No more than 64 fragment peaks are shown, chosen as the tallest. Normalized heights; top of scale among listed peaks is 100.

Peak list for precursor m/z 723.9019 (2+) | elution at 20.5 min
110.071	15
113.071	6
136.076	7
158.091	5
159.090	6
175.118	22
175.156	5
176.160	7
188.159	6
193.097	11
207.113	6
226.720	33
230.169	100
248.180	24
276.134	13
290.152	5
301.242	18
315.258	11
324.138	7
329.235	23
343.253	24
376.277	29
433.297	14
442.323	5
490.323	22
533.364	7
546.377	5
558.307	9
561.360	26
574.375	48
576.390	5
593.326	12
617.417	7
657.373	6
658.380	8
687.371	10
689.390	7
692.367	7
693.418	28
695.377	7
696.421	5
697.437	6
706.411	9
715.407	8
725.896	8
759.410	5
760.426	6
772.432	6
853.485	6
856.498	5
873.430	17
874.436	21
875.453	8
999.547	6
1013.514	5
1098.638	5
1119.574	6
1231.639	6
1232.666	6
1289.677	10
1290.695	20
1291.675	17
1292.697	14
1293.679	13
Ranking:
- (+229.16)-VWGDADPTK(+229.16), probability 99%
Mods: a TMT 6/10/11-plex tag on the N-terminus and a TMT 6/10/11-plex tag on K9
Mass error: -1.9 ppm
Explained intensity: 34%
Cleavages seen: 6 of 8
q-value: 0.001
Organism: Arabidopsis thaliana
Fragment annotation:
immonium W 159.090
whole tag 230.169
a1 301.242
b1 329.235
y1 376.277
y3 574.375
b4 687.371
y4 689.390
precursor-NH3++ 715.407
y5 760.426
b6 873.430
y6 875.453

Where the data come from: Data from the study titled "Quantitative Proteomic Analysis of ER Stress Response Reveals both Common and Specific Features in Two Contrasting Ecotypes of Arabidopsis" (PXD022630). This one is from Arabidopsis thaliana. The sample: material: whole seedlings. The enzyme used for digestion was trypsin. Mass spectrometer: Q Exactive. Fragmentation method: HCD.